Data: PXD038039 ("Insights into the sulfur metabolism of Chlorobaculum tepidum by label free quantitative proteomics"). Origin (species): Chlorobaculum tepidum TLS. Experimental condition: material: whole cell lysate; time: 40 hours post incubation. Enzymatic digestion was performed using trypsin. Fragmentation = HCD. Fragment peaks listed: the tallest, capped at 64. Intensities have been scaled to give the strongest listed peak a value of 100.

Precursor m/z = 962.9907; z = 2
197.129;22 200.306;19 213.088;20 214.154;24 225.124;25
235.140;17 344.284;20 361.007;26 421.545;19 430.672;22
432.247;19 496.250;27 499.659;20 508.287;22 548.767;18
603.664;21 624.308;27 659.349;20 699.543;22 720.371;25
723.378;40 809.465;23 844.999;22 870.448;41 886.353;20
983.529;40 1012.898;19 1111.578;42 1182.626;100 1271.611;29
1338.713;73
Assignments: 496.250 -> y4; 624.308 -> y5 +Q; 723.378 -> y6 +V; 870.448 -> y7 +F; 983.529 -> y8 +L; 1111.578 -> y9 +Q; 1182.626 -> y10 +A; 1338.713 -> y12 +GV; 225.124 -> b2-NH3; 214.154 -> a2
Suggested sequence: QLTDEGVAQLFVQYGTR [firm, 99%]
Modifications: none
Formula: C85H133N23O28
Theoretical neutral mass: 1923.9690 Da
Explained intensity: 50%
Backbone bonds with an ion: 8 of 16
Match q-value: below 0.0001
Protein: Peptide chain release factor 3 (prfC, Q8KE72)
Residues: 415-431
Species: Chlorobaculum tepidum
Neutral mass: 1923.967 Da